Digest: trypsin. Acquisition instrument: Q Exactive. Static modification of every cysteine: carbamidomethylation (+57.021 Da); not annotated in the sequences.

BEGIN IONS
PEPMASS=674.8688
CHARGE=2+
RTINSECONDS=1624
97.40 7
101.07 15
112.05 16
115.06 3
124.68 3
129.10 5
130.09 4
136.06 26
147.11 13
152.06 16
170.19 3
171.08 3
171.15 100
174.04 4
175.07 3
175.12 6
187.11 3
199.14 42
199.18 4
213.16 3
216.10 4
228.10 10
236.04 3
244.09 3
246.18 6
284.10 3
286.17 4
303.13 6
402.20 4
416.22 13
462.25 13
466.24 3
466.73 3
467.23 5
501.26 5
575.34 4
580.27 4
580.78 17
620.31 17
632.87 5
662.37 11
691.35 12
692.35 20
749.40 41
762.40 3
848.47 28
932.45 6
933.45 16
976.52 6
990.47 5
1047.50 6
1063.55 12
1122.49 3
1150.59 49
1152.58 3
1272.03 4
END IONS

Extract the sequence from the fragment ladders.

Converting the precursor at m/z 674.8688 (2+) to neutral mass gives 1347.723 Da.

Reading the y ions from the C-terminus, with water plus a proton (19.018) as the start:
y1 147.11: +128.09 = K
y2 246.18: +99.07 = V
y4 462.25: +216.07 = perhaps D + T, or E + S (order unknown)
y5 575.34: +113.09 = L/I
y6 662.37: +87.03 = S
y7 749.40: +87.03 = S
y8 848.47: +99.07 = V
y9 976.52: +128.05 = Q
y10 1063.55: +87.03 = S
y11 1150.59: +87.04 = S
The gap from the last y ion to the whole peptide (MH+) is 198.14, which corresponds to perhaps V + V

The b ions, taken from the N-terminus, build up from a proton (1.007):
b2 199.14: +198.13 = perhaps V + V
b3 286.17: +87.03 = S
b5 501.26: +215.09 = perhaps N + T, or Q + S (order unknown)

Result: [198.13]SSQVSSL[216.07]VK, incomplete where a mass is shown. Any L could be I.

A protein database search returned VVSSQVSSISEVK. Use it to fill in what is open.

VV accounts for the 198.13 gap (calc. 198.137).
SE accounts for the 216.07 gap (calc. 216.075).
Its calculated mass is 1347.725 Da, and the precursor gives 1347.723.

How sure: very high, 99%
Peak annotations:
- immonium Q, 101.07
- y1-H2O, 129.10
- y1-NH3, 130.09
- y1, 147.11
- a2, 171.15
- internal SS, 175.07
- internal VS, 187.11
- b2, 199.14
- internal SQ, 216.10
- y2, 246.18
- b3, 286.17
- internal SSQ, 303.13
- internal VSSQ, 402.20
- y8-NH3++, 416.22
- y4, 462.25
- b5, 501.26
- y5, 575.34
- y6, 662.37
- y7, 749.40
- y8, 848.47
- y9, 976.52
- y10, 1063.55
- y11, 1150.59